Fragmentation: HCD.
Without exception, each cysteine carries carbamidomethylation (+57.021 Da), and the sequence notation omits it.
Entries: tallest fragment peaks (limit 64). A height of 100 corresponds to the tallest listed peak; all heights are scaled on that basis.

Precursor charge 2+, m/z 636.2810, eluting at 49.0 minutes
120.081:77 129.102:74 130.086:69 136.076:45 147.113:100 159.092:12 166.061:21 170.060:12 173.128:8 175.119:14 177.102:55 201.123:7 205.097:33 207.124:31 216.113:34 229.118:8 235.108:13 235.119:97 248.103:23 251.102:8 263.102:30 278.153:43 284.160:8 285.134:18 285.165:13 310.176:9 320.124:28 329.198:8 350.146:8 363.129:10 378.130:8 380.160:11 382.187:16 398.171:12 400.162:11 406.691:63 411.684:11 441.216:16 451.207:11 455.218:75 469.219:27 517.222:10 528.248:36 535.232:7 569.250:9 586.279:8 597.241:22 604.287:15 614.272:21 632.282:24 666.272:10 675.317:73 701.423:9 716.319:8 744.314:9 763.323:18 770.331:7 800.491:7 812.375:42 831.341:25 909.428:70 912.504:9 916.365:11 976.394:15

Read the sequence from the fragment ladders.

The precursor, m/z 636.2810 with charge state 2+, has neutral mass 1270.547 Da.

Stepping through the y ions from the C-terminus, beginning from water plus a proton (19.018):
y1 147.113: +128.095 = K
y2 278.153: +131.040 = M
y3 441.216: +163.063 = Y
y4 528.248: +87.032 = S
y5 675.317: +147.069 = F
y6 812.375: +137.058 = H
y7 909.428: +97.053 = P
From the last y ion to the whole peptide (MH+): 362.13 = a stretch that the mass alone does not identify

b ions, from the N-terminus, starting at a proton (1.007):
b ion 248.103: +247.096 = a stretch that the mass alone does not identify
b ion 363.129: +115.026 = D
b ion 597.241: +234.112 = maybe A + Y, or F + S, or H + P; order not shown
b ion 744.314: +147.073 = F
b ion 831.341: +87.027 = S
Last b ion to whole peptide (MH+, less water): 422.20 = a stretch that the mass alone does not identify

That gives (247.096 Da)DPHFSYMK; these steps do not settle the rest.

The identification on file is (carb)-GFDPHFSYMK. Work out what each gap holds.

247.096 Da is (carb)-GF, whose residues add up to 247.096.
Whole peptide: calculated 1270.544 Da, measured 1270.547.

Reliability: 99%
What each peak is: y1 = 147.113, int. PH = 235.119, imm(F) = 120.081, y7^2 = 455.218, y1-18 = 129.102, y5 = 675.317, y7 = 909.428, y1-17 = 130.086, y6^2 = 406.691, imm(Y) = 136.076, y2 = 278.153, y6 = 812.375, y4 = 528.248, int. PH-28 = 207.124, int. FD = 263.102, int. PHFS = 469.219, b7 = 831.341, int. PHFSY = 632.282, b2 = 248.103, b5 = 597.241, int. PHFSYM = 763.323, int. HF = 285.134, int. PHF = 382.187, y3 = 441.216, b8-18 = 976.394, int. FS = 235.108, int. FSY = 398.171, int. FSY-18 = 380.160, b3 = 363.129, b6 = 744.314, a5 = 569.250, int. SY = 251.102, int. DPH = 350.146, a6 = 716.319, int. HFSY = 535.232